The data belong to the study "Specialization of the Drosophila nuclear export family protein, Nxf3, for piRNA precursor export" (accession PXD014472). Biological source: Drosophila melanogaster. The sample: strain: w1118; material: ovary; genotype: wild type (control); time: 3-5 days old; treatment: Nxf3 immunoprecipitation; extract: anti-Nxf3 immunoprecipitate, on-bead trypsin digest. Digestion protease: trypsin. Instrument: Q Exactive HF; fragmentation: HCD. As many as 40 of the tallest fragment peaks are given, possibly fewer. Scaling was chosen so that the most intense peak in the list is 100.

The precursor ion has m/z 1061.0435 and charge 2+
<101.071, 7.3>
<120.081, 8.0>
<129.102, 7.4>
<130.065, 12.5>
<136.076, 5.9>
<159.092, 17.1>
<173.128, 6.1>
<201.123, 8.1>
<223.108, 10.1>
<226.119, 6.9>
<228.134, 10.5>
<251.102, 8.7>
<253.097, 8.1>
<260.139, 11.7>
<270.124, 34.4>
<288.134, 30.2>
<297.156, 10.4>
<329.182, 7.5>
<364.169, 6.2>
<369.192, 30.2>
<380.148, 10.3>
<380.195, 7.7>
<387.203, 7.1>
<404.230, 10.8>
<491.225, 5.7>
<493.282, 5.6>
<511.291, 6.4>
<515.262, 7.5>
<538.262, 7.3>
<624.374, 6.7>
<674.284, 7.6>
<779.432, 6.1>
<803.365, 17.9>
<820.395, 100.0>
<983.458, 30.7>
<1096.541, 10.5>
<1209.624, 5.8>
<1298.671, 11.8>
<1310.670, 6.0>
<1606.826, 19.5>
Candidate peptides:
1. WTVQPAGATLLYPGQNNYK | 99%
Molecular formula: C98H145N25O28 | Calculated mass: 2120.0691 Da | Mass error: +1.6 ppm | Intensity explained: 78% | Protein: Chorion protein S19 (Cp19, P07186) | Residues: 108-126 | Taxon: Drosophila melanogaster
Matched peaks: {"101.071": "immonium Q", "129.102": "y1-H2O", "136.076": "immonium Y", "159.092": "immonium W", "173.128": "int. TV-CO", "201.123": "int. TV", "226.119": "int. QP", "228.134": "int. VQ", "260.139": "a2", "270.124": "b2-H2O", "288.134": "b2", "297.156": "int. QPA", "329.182": "int. TVQ", "369.192": "b3-H2O", "387.203": "b3", "511.291": "int. PAGATL", "515.262": "b4", "538.262": "y4", "674.284": "int. PGQNNY", "803.365": "y7-NH3", "820.395": "y7", "983.458": "y8", "1096.541": "y9", "1209.624": "y10", "1310.670": "y11", "1606.826": "y15"}